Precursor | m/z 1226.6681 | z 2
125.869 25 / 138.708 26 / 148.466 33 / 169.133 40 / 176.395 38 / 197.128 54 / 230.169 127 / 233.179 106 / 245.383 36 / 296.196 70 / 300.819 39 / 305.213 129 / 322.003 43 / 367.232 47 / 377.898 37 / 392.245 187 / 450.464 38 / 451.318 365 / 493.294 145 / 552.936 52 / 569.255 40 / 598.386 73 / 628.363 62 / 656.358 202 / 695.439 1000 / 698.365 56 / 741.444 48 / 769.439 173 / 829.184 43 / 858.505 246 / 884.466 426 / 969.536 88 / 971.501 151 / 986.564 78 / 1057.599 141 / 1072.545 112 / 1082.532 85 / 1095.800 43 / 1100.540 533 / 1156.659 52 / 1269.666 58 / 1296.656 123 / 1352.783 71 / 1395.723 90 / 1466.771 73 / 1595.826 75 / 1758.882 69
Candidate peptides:
  [+304.2071]-STYLN[+0.9840]SEPVVAQYPFK[+304.2071] [99%]
Molecular formula: C102[13C]14H176N20[15N]4O33
Calculated mass: 2451.3183 Da
Matched intensity: 83%
Bond coverage: 15 of 15
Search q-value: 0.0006
Neutral mass: 2451.322 Da
Fragment annotation:
mz,ion
169.133,int. PV-CO
197.128,int. PV
296.196,int. PVV
305.213,whole tag
367.232,int. PVVA
392.245,b(1)
451.318,y(1)
493.294,b(2)
598.386,y(2)
628.363,y(8)²⁺
656.358,b(3)
695.439,y(3)
741.444,a(4)
769.439,b(4)
858.505,y(4)
884.466,b(5)
969.536,y(5)-NH3
971.501,b(6)
986.564,y(5)
1057.599,y(6)
1072.545,a(7)
1082.532,b(7)-H2O
1100.540,b(7)
1156.659,y(7)
1296.656,b(9)
1352.783,y(9)
1395.723,b(10)
1466.771,b(11)

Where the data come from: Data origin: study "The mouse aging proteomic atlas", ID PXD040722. Source species: Mus musculus. Conditions of this sample: strain: C57BL/6J; genotype: wild type; mixed in run: ages 6, 15, 24 and 30 months. The protein sample was treated with trypsin for digestion. Spectra were acquired on Orbitrap Fusion Lumos.